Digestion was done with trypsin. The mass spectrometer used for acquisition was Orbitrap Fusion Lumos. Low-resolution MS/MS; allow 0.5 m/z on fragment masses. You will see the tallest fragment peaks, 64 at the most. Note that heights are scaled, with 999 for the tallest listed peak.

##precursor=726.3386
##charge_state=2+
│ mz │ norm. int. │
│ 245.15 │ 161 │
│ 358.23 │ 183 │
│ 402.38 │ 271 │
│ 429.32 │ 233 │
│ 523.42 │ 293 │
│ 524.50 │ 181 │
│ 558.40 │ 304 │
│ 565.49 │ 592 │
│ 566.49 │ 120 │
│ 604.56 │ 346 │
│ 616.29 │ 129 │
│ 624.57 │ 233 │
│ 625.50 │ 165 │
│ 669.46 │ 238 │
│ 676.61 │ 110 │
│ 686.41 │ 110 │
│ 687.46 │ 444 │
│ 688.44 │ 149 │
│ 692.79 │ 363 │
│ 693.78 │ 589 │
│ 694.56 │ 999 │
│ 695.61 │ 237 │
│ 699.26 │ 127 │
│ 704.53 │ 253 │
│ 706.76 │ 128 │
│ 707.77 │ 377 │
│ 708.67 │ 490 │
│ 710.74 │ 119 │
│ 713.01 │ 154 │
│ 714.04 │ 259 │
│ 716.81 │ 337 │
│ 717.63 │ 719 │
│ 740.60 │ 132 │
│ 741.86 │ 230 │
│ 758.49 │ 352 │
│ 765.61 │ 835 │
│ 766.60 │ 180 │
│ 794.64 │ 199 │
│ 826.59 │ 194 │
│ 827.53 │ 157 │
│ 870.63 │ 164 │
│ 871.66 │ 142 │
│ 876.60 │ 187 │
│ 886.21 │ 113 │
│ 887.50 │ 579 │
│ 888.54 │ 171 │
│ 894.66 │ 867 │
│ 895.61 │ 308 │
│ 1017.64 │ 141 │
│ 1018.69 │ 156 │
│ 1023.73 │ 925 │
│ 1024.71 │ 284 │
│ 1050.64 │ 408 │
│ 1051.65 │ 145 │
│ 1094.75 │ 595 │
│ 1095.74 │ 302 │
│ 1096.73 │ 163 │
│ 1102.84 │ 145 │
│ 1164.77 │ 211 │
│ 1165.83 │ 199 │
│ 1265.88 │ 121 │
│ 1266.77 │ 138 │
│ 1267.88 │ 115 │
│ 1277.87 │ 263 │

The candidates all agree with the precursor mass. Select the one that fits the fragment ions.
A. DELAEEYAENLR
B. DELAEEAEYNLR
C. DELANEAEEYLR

Choice B (DELAEEAEYNLR). Ion matches (b and y): 14 for A, 18 for B and 8 for C.

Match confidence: near certain, 99%
Peak identities:
  694.56 y5
  1023.73 y8
  894.66 y7
  765.61 y6
  717.63 prec-H2O^2
  1094.75 y9
  565.49 y4
  887.50 b8
  687.46 b6
  1050.64 b9
  758.49 b7
  604.56 y10^2
  895.61 y7 iso1
  558.40 b5
  1095.74 y9 iso1
  1024.71 y8 iso1
  402.38 y3
  1277.87 b11
  669.46 b6-H2O
  695.61 y5 iso1
  429.32 b4
  1164.77 b10
  876.60 y7-H2O
  358.23 b3
  766.60 y6 iso1
  888.54 b8 iso1
  245.15 b2
  688.44 b6 iso1
  1051.65 b9 iso1
  740.60 b7-H2O
  566.49 y4 iso1